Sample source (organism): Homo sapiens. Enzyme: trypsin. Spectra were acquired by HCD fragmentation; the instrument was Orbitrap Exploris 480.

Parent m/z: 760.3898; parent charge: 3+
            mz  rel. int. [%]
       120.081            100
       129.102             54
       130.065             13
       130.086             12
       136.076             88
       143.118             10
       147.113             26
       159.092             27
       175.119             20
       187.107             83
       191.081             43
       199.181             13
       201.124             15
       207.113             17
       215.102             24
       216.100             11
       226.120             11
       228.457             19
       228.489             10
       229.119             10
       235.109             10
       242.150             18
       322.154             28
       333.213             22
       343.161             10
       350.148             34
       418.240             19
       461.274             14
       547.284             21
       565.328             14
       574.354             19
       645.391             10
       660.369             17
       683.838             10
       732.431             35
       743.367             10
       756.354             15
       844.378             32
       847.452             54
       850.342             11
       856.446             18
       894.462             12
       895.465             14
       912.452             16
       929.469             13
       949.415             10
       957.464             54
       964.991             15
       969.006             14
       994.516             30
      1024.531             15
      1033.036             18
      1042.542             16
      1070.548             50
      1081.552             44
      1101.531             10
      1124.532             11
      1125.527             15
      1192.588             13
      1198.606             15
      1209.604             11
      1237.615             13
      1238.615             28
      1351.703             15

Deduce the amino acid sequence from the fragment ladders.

The precursor sits at m/z 760.3898 with charge 3+, so the neutral mass is 2278.148 Da.

y ladder as read from the C-terminus, with water plus a proton (19.018) as the base:
y1 147.113: +128.095 = K
y3 333.213: +186.100 = a gap (could be S + V, in either order)
y4 461.274: +128.061 = Q
y5 574.354: +113.080 = L/I
y6 645.391: +71.037 = A
y7 732.431: +87.040 = S
y8 847.452: +115.021 = D
y9 994.516: +147.064 = F
y10 1081.552: +87.036 = S
y11 1209.604: +128.052 = Q
Difference between MH+ and the last y ion: 1069.55 = a gap (residues unknown)

b series, read from the N-terminus, beginning at a proton (1.007):
b2 215.102: +214.095 = a gap (could be D + V, in either order)
b3 343.161: +128.059 = Q
b ion 844.378: +501.217 = a gap (residues unknown)
b ion 957.464: +113.086 = L/I
b ion 1070.548: +113.084 = L/I
b ion 1198.606: +128.058 = Q

Putting the steps together: [gap 214.095]Q[gap 501.217]LLQSFDSALQ[gap 186.100]K. This is not a full sequence. Read L as L or I.

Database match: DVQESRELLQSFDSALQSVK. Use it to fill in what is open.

DV weighs 214.095, for the gap of 214.095.
ESRE weighs 501.218, for the gap of 501.217.
SV weighs 186.100, for the gap of 186.100.
Total: 2278.144 Da calculated, 2278.148 Da from the precursor.

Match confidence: confident, 99%
Annotation: 120.081 F immonium, 129.102 y1-H2O, 130.086 y1-NH3, 147.113 y1, 187.107 a2, 207.113 internal SF-CO, 215.102 b2, 216.100 internal QS, 235.109 internal SF, 242.150 internal LQ, 333.213 y3, 343.161 b3, 461.274 y4, 574.354 y5, 645.391 y6, 732.431 y7, 844.378 b7, 847.452 y8, 895.465 y16-H2O^2, 929.469 a8, 957.464 b8, 969.006 y17^2, 994.516 y9, 1033.036 y18^2, 1070.548 b9, 1081.552 y10, 1192.588 y11-NH3, 1198.606 b10, 1209.604 y11
Another precursor seems to contribute: YWLYGDKILDDSFIEGVSR (3+, m/z 759.38): 175.119 y1, 350.148 b2, 418.240 y4, 547.284 y5, 660.369 y6, 894.462 y8